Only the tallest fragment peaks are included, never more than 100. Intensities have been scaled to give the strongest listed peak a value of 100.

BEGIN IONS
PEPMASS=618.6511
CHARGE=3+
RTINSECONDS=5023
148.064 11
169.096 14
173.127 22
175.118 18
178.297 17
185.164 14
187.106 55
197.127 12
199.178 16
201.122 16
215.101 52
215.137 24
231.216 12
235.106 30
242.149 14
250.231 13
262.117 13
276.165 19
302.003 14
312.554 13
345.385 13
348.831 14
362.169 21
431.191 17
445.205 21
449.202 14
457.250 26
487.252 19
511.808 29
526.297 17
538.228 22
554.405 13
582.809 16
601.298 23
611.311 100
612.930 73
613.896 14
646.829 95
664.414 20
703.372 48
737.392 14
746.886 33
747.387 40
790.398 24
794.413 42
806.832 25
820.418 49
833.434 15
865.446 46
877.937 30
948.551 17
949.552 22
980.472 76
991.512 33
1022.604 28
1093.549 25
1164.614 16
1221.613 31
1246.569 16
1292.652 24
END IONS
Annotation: 611.311 y11++, 646.829 y12++, 980.472 y8, 187.106 a2, 215.101 b2, 820.418 y15++, 703.372 y13++, 747.387 y14++ M+1, 746.886 y14++, 1221.613 y11, 877.937 y16++, 235.106 internal-FS, 1093.549 y9, 1292.652 y12, 173.127 internal-SL-CO, 362.169 b3, 276.165 y2, 175.118 y1, 431.191 b4-H2O, 201.122 internal-SL, 449.202 b4, 242.149 internal-LAG
Best candidate: VDFSLAGALNAGFK(cm)ETR (prob. 0.30)
Observed mass: 1852.931 Da

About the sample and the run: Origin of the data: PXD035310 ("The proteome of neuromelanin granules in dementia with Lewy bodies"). The sample material stems from Homo sapiens. Protease used: trypsin. Precursors were fragmented using HCD; instrument: Orbitrap Fusion Lumos.